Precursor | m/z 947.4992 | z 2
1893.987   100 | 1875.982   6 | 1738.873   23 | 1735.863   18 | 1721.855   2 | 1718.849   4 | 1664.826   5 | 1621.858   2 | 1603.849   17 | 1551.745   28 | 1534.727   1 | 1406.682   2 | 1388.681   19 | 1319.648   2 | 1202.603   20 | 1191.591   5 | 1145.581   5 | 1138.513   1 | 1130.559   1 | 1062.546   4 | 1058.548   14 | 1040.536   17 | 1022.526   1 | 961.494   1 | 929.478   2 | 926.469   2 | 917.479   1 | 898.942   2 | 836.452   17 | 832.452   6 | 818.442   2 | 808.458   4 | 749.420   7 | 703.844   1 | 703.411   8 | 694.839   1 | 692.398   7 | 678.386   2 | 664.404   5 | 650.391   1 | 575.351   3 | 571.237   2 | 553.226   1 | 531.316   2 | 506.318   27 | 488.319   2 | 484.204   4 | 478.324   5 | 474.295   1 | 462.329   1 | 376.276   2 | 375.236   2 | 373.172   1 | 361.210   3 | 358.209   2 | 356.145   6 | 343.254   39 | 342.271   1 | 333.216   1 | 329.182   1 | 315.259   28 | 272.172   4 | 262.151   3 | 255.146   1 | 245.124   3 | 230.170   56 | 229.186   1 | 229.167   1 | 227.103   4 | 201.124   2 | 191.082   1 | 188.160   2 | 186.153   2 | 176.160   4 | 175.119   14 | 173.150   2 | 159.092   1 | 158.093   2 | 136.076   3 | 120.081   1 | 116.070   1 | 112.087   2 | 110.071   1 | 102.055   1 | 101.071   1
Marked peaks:
ion	m/z
precursor	1893.987
tag ion	230.170
b1	343.254
y13	1551.745
a1	315.259
b2	506.318
y11	1202.603
y12	1388.681
y9-H2O	1040.536
b5	836.452
y1	175.119
y9	1058.548
y6	703.411
b4	749.420
b3	692.398
y7	832.452
internal PEE	356.145
a2	478.324
a3	664.404
b8	1191.591
y10	1145.581
b7	1062.546
a5	808.458
internal PEEQ	484.204
internal PE	227.103
y2	262.151
y2-NH3	245.124
Imm-Y	136.076
y5	575.351
y3	375.236
b10	1406.682
Imm-R-NH3	112.087
y1-NH3	158.093
internal PEEQS	571.237
y4	488.319
y3-NH3	358.209
b9	1319.648
b5-H2O	818.442
internal SL	201.124
y12++	694.839
y13-NH3	1534.727
Imm-W	159.092
internal QSL	329.182
Imm-Q	101.071
y8	961.494
Imm-E	102.055
Best match: [+229.1629]-IYWGSPEEQSLLSR (99%)
Molecular formula: C83[13C]4H133N20[15N]O26 | Calculated mass: 1892.9835 Da | Mass error: +0.2 ppm | Intensity explained: 79% | Backbone bonds with an ion: 13 of 13 | From protein: Tumor protein p63-regulated gene 1 protein (TPRG1, Q6ZUI0) | Location: 168-181 | Taxon: Homo sapiens | Residues whose order the peaks leave open: none

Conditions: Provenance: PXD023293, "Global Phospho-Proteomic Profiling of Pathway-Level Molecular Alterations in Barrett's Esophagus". Sample organism: Homo sapiens. Recorded for this sample: material: esophageal biopsy; multiplexed: Barrett's esophagus, paired adjacent normal and non-Barrett's control biopsies. Enzymatic digestion was performed using trypsin. MS instrument: Q Exactive HF-X. Fragment peaks have been charge-reduced to 1+ wherever their charge could be determined.